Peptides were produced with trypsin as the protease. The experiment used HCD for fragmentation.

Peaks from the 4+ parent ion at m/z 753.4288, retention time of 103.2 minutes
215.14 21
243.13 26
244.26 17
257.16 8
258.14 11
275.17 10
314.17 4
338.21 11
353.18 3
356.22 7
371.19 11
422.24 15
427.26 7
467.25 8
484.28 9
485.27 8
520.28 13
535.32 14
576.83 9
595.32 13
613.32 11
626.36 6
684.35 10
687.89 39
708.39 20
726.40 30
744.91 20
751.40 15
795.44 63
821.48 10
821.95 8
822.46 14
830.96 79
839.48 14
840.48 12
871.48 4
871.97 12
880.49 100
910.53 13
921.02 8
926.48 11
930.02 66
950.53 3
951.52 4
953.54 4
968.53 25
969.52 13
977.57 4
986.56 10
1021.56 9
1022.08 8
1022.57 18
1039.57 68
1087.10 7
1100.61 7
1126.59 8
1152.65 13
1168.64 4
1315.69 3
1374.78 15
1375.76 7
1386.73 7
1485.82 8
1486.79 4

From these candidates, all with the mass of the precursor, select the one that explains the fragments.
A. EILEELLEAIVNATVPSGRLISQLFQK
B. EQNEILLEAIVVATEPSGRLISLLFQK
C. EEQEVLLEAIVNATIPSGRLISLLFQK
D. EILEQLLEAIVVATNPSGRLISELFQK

Pick D, EILEQLLEAIVVATNPSGRLISELFQK.

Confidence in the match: high
What each peak is:
y(2)+ 275.17
y(3)+ 422.24
y(4)+ 535.32
y(6)+ 751.40
y(8)+ 977.57
y(12)+ 1374.78
y(12)++ 687.89
y(13)++ 744.91
y(14)++ 795.44
y(15)++ 830.96
y(16)++ 880.49
y(17)++ 930.02
y(18)++ 986.56
y(19)++ 1022.08
b(2)+ 243.13
b(3)+ 356.22
b(5)+ 613.32
b(6)+ 726.40
b(7)+ 839.48
b(8)+ 968.53
b(9)+ 1039.57
b(10)+ 1152.65
y(2)-H2O+ 257.16
y(2)-NH3+ 258.14
y(15)-H2O++ 821.95
y(16)-H2O++ 871.48
y(16)-NH3++ 871.97
y(17)-H2O++ 921.02
b(3)-H2O+ 338.21
b(4)-H2O+ 467.25
b(6)-H2O+ 708.39
b(7)-H2O+ 821.48
b(7)-NH3+ 822.46
b(8)-H2O+ 950.53
b(9)-H2O+ 1021.56
a(2)+ 215.14
internal-LEA 314.17
internal-LEQ-H2O 353.18
internal-LEQ 371.19
internal-LLEA 427.26
internal-ILEQ 484.28
b(8)-H2O+ isotope 951.52